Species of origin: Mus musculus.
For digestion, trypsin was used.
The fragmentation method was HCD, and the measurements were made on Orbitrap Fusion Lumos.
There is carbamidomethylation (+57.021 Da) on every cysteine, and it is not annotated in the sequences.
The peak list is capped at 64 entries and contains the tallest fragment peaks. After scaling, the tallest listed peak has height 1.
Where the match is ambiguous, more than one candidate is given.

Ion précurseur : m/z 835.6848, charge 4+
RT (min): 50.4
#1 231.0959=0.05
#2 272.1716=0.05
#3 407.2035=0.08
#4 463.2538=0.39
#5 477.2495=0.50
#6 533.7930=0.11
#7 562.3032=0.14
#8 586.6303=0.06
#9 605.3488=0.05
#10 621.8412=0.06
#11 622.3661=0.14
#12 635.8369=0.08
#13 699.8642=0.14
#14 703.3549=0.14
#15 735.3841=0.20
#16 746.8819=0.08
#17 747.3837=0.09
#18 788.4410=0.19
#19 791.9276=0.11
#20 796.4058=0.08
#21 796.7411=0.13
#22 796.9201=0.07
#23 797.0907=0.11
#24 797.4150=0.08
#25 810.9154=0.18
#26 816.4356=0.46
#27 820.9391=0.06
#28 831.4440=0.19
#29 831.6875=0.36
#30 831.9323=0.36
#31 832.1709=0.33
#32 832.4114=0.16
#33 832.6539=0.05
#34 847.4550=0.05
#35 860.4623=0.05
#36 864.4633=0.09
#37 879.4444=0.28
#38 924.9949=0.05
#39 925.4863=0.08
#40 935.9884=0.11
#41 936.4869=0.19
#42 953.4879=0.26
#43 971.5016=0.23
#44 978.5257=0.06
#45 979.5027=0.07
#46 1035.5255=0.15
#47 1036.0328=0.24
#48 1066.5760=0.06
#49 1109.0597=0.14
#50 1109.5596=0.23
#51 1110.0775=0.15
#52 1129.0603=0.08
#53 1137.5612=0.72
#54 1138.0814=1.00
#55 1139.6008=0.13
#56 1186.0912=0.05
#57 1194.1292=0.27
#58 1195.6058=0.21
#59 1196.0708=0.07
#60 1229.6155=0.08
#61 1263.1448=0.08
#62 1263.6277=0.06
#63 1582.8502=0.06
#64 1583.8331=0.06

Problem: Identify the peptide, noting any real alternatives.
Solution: {"YSRPAQLHIGFQALHQFCALHNQPPRPR": "confident"}

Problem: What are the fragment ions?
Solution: 272.1716 -> y2 +PR, 622.3661 -> y5 +PPR, 864.4633 -> y7 +NQ, 746.8819 -> y12++, 810.9154 -> y13++ +Q, 879.4444 -> y14++ +H, 586.6303 -> y14+++, 935.9884 -> y15++ +L, 971.5016 -> y16++ +A, 1035.5255 -> y17++ +Q, 1109.0597 -> y18++ +F, 1137.5612 -> y19++ +G, 1194.1292 -> y20++ +I, 796.4058 -> y20+++, 978.5257 -> y25+++, 407.2035 -> b3 +YSR, 703.3549 -> b6 +PAQ, 816.4356 -> b7 +L, 953.4879 -> b8 +H, 477.2495 -> b8++, 1066.5760 -> b9 +I, 533.7930 -> b9++, 562.3032 -> b10++ +G, 635.8369 -> b11++ +F, 699.8642 -> b12++ +Q, 735.3841 -> b13++ +A, 1582.8502 -> b14 +L, 791.9276 -> b14++, 860.4623 -> b15++ +H, 605.3488 -> y5-NH3, 847.4550 -> y7-NH3, 1129.0603 -> y19-NH3++, 936.4869 -> b8-NH3, 1229.6155 -> b21-H2O++, 788.4410 -> a7, 831.4440 -> precursor-NH3++++, 747.3837 -> y12++ iso1, 796.7411 -> y20+++ iso1, 831.6875 -> precursor-NH3++++ iso1, 831.9323 -> precursor-NH3++++ iso2, 1036.0328 -> y17++ iso1, 1109.5596 -> y18++ iso1

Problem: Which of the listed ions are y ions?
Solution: y2, y5, y7, y12, y13, y14, y15, y16, y17, y18, y19, y20 and y25.

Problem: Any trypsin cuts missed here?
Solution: No missed cleavages.